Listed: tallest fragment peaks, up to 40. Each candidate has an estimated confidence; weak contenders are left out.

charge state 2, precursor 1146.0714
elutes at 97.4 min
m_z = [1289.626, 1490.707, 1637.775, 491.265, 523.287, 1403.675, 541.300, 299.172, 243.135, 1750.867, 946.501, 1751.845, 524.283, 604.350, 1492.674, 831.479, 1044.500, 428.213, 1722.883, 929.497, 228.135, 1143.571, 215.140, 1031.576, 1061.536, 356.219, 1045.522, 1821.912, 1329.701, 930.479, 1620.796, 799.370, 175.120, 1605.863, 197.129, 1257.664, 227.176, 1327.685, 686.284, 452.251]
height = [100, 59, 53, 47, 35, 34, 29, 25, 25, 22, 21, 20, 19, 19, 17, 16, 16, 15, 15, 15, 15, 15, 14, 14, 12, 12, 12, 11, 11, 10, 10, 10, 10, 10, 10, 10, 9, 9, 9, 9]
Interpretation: ELLNALFSNPMDDNLIC(+71.04)AVK, probability 70%
Measured neutral mass: 2290.128 Da
Fragment ions: 215.14: a(2); 227.18: int LL; 228.14: int LN; 243.14: b(2); 299.17: int LNA; 356.22: b(3); 452.25: b(4)-H2O; 491.27: y(4); 523.29: b(5)-H2O; 541.30: b(5); 604.35: y(5); 686.28: int PMDDNL; 831.48: y(7); 946.50: y(8); 1044.50: y(9)-NH3; 1061.54: y(9); 1289.63: y(11); 1403.68: y(12); 1490.71: y(13); 1637.78: y(14); 1750.87: y(15); 1821.91: y(16)

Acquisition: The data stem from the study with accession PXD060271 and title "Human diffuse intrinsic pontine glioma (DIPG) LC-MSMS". Organism(s): Homo sapiens. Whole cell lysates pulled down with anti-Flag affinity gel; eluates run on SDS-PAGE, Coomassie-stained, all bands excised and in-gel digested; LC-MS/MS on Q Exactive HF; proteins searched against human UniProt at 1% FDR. For digestion, trypsin was used. Instrument = Q Exactive HF; fragmentation = HCD.